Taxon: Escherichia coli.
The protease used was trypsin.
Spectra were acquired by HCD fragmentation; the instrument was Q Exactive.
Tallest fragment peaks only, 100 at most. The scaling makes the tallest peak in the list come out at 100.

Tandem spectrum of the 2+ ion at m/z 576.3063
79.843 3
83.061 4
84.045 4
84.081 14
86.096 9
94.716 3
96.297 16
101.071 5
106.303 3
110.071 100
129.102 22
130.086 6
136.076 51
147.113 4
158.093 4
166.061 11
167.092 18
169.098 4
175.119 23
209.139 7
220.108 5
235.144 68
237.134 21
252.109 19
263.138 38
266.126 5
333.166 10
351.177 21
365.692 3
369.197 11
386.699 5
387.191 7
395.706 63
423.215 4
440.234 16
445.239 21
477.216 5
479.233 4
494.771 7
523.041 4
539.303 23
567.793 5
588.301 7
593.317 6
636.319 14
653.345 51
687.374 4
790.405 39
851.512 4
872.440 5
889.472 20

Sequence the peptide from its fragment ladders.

Taking the precursor at m/z 576.3063 with its charge of 2+, we get a neutral mass of 1150.598 Da.

y series, C-terminal end first, starting from the mass of water plus a proton (19.018):
y1 175.119: +156.101 = R
y2 369.197: +194.078 = H(+57.02)
y3 440.234: +71.037 = A
y4 539.303: +99.069 = V
y5 653.345: +114.042 = N
y6 790.405: +137.060 = H
y7 889.472: +99.067 = V
The whole peptide (MH+) lies 262.13 above the last y ion, matching a gap consistent with V + Y

Together the steps give [262.13 Da]VHNVAH(+57.02)R, with each open stretch written as its mass.

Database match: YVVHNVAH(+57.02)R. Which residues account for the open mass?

262.13 Da is YV, whose residues add up to 262.132.
The peptide's calculated mass is 1150.600 Da.

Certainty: 90%
Marked peaks: 175.119 y1, 369.197 y2, 440.234 y3, 539.303 y4, 653.345 y5, 790.405 y6, 395.706 y6^2+, 889.472 y7, 445.239 y7^2+, 494.771 y8^2+, 263.138 b2, 158.093 y1-17, 636.319 y5-17, 387.191 y6-17^2+, 872.440 y7-17, 235.144 a2, 567.793 precursor-17^2+, 209.139 int VH-28, 237.134 int VH, 252.109 int HN, 266.126 int AH(+57.02), 351.177 int VHN, 479.233 int NVAH(+57.02), 110.071 Imm-H, 136.076 Imm-Y